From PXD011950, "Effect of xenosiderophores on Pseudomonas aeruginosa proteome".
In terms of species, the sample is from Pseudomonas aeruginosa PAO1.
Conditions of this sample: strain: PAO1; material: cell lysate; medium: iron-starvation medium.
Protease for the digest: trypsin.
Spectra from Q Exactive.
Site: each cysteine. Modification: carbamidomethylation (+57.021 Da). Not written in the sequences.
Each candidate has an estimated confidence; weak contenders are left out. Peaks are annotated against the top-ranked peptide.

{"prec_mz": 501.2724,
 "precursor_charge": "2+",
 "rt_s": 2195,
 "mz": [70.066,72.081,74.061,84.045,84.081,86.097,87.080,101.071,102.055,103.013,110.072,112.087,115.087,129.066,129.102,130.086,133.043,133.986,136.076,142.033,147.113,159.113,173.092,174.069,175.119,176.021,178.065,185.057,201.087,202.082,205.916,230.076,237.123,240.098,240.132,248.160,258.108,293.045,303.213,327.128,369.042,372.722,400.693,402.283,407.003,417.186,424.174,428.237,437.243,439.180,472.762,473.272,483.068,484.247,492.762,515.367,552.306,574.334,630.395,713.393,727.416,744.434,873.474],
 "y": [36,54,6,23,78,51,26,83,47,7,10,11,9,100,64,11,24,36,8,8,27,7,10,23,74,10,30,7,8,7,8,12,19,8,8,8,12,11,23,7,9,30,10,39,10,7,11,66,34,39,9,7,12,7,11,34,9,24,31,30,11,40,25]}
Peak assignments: 72.081: V immonium | 84.045: E-H2O immonium | 84.081: K-NH3 immonium | 86.097: L/I immonium | 101.071: a2 | 102.055: E immonium | 112.087: R-NH3 immonium | 129.066: b2 | 173.092: internal AE-CO | 175.119: y1 | 201.087: internal AE | 202.082: internal ND-CO | 230.076: internal ND | 240.098: b3-H2O | 258.108: b3 | 303.213: y2 | 372.722: y6(2+) | 402.283: y3 | 428.237: y7-H2O(2+) | 437.243: y7(2+) | 472.762: y8(2+) | 492.762: parent-NH3(2+) | 515.367: y4 | 630.395: y5 | 727.416: y6-NH3 | 744.434: y6 | 873.474: y7
Putative peptide: GAENDLVKR - 99%
Mods: none | Precursor error: +0.1 ppm | Cleavages seen: 8 of 8 | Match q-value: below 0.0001 | Measured neutral mass: 1000.530 Da | Order taken from the database: none